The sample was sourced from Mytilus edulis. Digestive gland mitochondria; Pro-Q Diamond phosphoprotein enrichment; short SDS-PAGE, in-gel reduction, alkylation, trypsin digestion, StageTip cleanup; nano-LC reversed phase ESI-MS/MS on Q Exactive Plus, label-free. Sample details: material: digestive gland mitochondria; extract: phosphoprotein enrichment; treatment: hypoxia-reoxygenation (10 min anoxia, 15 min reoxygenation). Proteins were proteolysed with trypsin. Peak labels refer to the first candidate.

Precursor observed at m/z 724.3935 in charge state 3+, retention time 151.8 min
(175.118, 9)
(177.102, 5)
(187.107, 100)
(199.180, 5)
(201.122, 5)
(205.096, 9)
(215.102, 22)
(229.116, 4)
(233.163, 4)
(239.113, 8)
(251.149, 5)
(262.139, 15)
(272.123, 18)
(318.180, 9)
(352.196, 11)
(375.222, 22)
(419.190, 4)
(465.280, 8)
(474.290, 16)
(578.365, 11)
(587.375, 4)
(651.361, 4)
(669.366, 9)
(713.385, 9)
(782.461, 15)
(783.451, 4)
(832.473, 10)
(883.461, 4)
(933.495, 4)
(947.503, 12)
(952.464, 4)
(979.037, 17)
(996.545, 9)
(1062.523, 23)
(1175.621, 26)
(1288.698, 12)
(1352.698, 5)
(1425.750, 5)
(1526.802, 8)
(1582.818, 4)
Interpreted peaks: {"262.139": "y2", "375.222": "y3", "474.290": "y4", "587.375": "y5", "832.473": "y8", "947.503": "y9", "1062.523": "y10", "1175.621": "y11", "1288.698": "y12", "1425.750": "y13", "713.385": "y13^2", "1526.802": "y14", "979.037": "y18^2", "215.102": "b2", "272.123": "b3", "419.190": "b4", "883.461": "b8", "996.545": "b9", "187.107": "a2", "177.102": "internal GF-28", "201.122": "internal ID-28", "205.096": "internal GF", "229.116": "internal ID", "239.113": "internal TH", "251.149": "internal HL", "318.180": "internal GFL", "352.196": "internal LTH", "465.280": "internal LLTH"}
Assignment: DVGFLLTHLIDDGSTLVLDK
Confidence: 0.99
Alternatives: none close
Molecular formula: C98H159N23O32 | Explained intensity: 84% | Bond coverage: 14 of 19 | Measured neutral mass: 2170.159 Da